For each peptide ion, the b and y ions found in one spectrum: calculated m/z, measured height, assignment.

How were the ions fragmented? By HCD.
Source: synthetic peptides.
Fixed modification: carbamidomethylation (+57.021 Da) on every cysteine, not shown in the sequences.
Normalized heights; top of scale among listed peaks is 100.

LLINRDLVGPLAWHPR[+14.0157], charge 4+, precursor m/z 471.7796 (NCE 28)
189.135 12 y1
212.127 11 y3 2+
227.175 36 b2
286.187 67 y2
297.505 5 y7 3+
305.166 17 y4 2+
340.685 16 y5 2+
363.219 5 b6 2+
397.227 7 y6 2+
423.246 66 y3
445.753 43 y7 2+
474.264 52 y8 2+
515.620 16 y13 3+
523.798 7 y9 2+
553.314 85 y14 3+
591.009 27 y15 3+
609.326 92 y4
680.363 100 y5
725.430 25 b6
772.926 14 y13 2+
793.447 32 y6
838.515 16 b7
890.500 14 y7
937.583 2 b8
947.521 24 y8

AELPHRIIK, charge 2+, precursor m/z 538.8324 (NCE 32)
147.113 15 y1
201.087 80 b2
260.197 7 y2
314.171 9 b3
333.724 10 y5 2+
352.696 9 b6 2+
382.250 84 y6 2+
409.238 16 b7 2+
438.793 35 y7 2+
465.780 6 b8 2+
503.314 5 y8 2+
529.382 8 y4
666.441 15 y5
704.384 7 b6
763.494 100 y6
817.468 8 b7
876.578 12 y7
930.552 8 b8

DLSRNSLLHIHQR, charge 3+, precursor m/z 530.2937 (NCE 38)
175.119 42 y1
220.622 11 y3 2+
229.118 6 b2
277.164 5 y4 2+
303.178 17 y2
316.150 2 b3
337.167 6 b6 2+
345.693 32 y5 2+
402.235 5 y6 2+
440.236 100 y3
472.251 5 b4
518.780 11 b9 2+
553.320 98 y4
559.315 3 y9 2+
575.322 2 b10 2+
586.294 7 b5
673.326 40 b6
680.881 12 y11 2+
690.379 59 y5
737.423 2 y12 2+
786.410 52 b7
803.464 17 y6
899.495 78 b8
916.548 2 y7
1003.580 2 y8
1036.553 7 b9
1149.637 3 b10

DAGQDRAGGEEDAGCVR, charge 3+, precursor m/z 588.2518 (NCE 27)
175.119 4 y1
187.071 26 b2
244.093 6 b3
274.187 3 y2
281.642 3 y5 2+
339.155 2 y6 2+
372.151 3 b4
386.173 3 b8 2+
434.218 4 y3
479.205 6 b10 2+
491.239 36 y4
543.726 6 b11 2+
562.277 25 y5
601.239 7 b12 2+
636.758 2 b13 2+
638.789 6 y12 2+
643.279 2 b6
677.304 30 y6
696.302 30 y13 2+
714.317 4 b7
760.331 13 y14 2+
771.338 11 b8
788.842 100 y15 2+
806.346 13 y7
824.361 2 y16 2+
828.359 4 b9
957.402 9 b10
992.410 1 y9
1049.432 1 y10
1086.445 3 b11
1201.472 2 b12

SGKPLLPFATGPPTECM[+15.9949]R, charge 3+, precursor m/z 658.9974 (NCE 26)
175.119 2 y1
273.156 4 b3
347.218 12 b7 2+
405.168 4 y6 2+
420.753 6 b8 2+
453.694 100 y7 2+
456.271 11 b9 2+
482.205 24 y8 2+
483.293 2 b5
506.795 11 b10 2+
532.729 12 y9 2+
535.306 8 b11 2+
568.247 3 y10 2+
583.832 3 b12 2+
596.377 28 b6
611.228 2 y4
690.308 12 y12 2+
693.429 1 b7
712.275 4 y5
809.328 31 y6
840.498 11 b8
851.918 2 y15 2+
906.381 45 y7
911.535 16 b9
963.402 20 y8
1012.583 16 b10
1064.450 12 y9
1069.604 22 b11
1135.487 3 y10

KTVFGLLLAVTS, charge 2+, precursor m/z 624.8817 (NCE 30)
106.050 6 y1
207.098 100 y2
230.150 3 b2
306.166 6 y3
329.218 4 b3
377.203 1 y4
380.242 4 b7 2+
436.784 15 b8 2+
472.302 15 b9 2+
476.287 4 b4
490.287 2 y5
521.837 2 b10 2+
533.308 2 b5
572.360 20 b11 2+
646.392 16 b6
759.476 35 b7
872.560 39 b8
943.598 91 b9
1042.666 47 b10

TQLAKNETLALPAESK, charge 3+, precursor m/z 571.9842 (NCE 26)
147.113 1 y1
230.114 36 b2
234.145 7 y2
266.142 14 y5 2+
322.684 5 y6 2+
343.198 7 b3
363.187 2 y3
393.211 3 b7 2+
414.235 4 b4
434.225 3 y4
443.735 9 b8 2+
500.277 9 b9 2+
531.277 100 y5
535.796 12 b10 2+
542.330 1 b5
592.338 2 b11 2+
644.361 28 y6
650.859 6 y12 2+
656.373 2 b6
686.378 13 y13 2+
715.398 52 y7
742.920 41 y14 2+
785.415 5 b7
806.949 2 y15 2+
828.483 16 y8
886.463 16 b8
929.530 5 y9
999.547 4 b9
1070.584 11 b10
1172.616 3 y11
1183.668 2 b11

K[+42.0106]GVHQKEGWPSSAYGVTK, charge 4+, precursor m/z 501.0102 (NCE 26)
147.113 14 y1
228.134 3 b2
232.634 2 b4 2+
248.160 29 y2
284.160 27 y5 2+
319.679 2 y6 2+
327.203 6 b3
347.229 10 y3
360.711 2 b6 2+
363.195 9 y7 2+
364.858 14 b9 3+
397.209 64 b10 3+
404.250 96 y4
426.219 29 b11 3+
453.743 3 b8 2+
455.237 29 y9 2+
464.262 14 b4
546.783 67 b9 2+
567.314 100 y5
592.320 11 b5
595.309 7 b10 2+
638.351 48 y6
638.825 16 b11 2+
682.341 24 b12 2+
717.860 44 b13 2+
725.383 87 y7
812.415 35 y8
909.468 6 y9
1092.558 5 b9

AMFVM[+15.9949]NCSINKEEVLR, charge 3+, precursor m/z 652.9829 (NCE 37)
175.119 78 y1
203.085 95 b2
288.203 29 y2
350.153 26 b3
387.271 39 y3
444.251 9 y7 2+
516.314 56 y4
544.309 15 y9 2+
624.324 30 y10 2+
645.357 85 y5
681.346 42 y11 2+
754.863 39 y12 2+
773.452 46 y6
804.398 20 y13 2+
877.932 6 y14 2+
887.495 100 y7
1000.579 41 y8
1087.611 68 y9
1247.641 34 y10
1361.684 37 y11

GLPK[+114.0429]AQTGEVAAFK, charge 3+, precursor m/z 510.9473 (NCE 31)
147.113 7 y1
171.113 13 b2
268.166 4 b3
294.181 12 y2
365.218 10 y3
436.255 20 y4
498.759 5 b9 2+
510.303 4 b4
535.324 17 y5
632.338 5 y11 2+
664.366 9 y6
680.865 100 y12 2+
709.399 2 b6
721.388 14 y7
822.436 9 y8
950.494 2 y9
996.511 2 b9
1021.531 8 y10

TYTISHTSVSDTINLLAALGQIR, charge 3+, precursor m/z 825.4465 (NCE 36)
175.119 18 y1
265.118 15 b2
288.203 7 y2
366.166 7 b3
416.262 7 y3
473.283 54 y4
586.367 31 y5
596.778 5 b11 2+
647.302 16 b12 2+
657.404 55 y6
703.341 4 b6
703.844 2 b13 2+
728.441 100 y7
760.865 5 b14 2+
804.389 7 b7
817.407 11 b15 2+
841.525 56 y8
891.421 5 b8
954.609 12 y9
990.489 9 b9
1068.652 24 y10
1077.521 4 b10
1192.548 10 b11
1293.596 13 b12
1406.680 3 b13
1520.723 5 b14

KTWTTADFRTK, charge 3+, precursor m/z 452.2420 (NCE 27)
147.113 12 y1
230.150 6 b2
248.160 5 y2
276.169 100 y4 2+
333.682 18 y5 2+
369.201 25 y6 2+
404.262 9 y3
419.725 9 y7 2+
470.248 17 y8 2+
517.277 12 b4
551.330 62 y4
554.283 9 b9 2+
563.288 45 y9 2+
604.807 28 b10 2+
613.812 85 y10 2+
618.325 15 b5
666.357 80 y5
689.362 6 b6
737.394 55 y6
804.389 28 b7
838.442 40 y7
939.489 52 y8

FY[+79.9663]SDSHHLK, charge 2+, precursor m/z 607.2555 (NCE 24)
147.113 32 y1
260.197 26 y2
391.105 80 b2
397.256 27 y3
412.206 5 y7 2+
477.661 19 b7 2+
478.137 14 b3
533.721 37 y8 2+
534.203 41 b8 2+
534.315 10 y4
593.164 29 b4
621.347 34 y5
680.196 2 b5
736.374 12 y6
817.255 20 b6
823.406 100 y7
954.314 31 b7
1066.435 10 y8
1067.398 42 b8

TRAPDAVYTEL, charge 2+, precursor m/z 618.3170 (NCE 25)
132.102 12 y1
258.156 2 b2
261.145 19 y2
329.193 3 b3
356.193 8 b7 2+
362.192 21 y3
437.725 15 b8 2+
488.248 23 b9 2+
525.255 15 y4
541.273 6 b5
552.770 10 b10 2+
612.310 18 b6
711.378 100 b7
874.442 73 b8
975.489 41 b9
1104.532 26 b10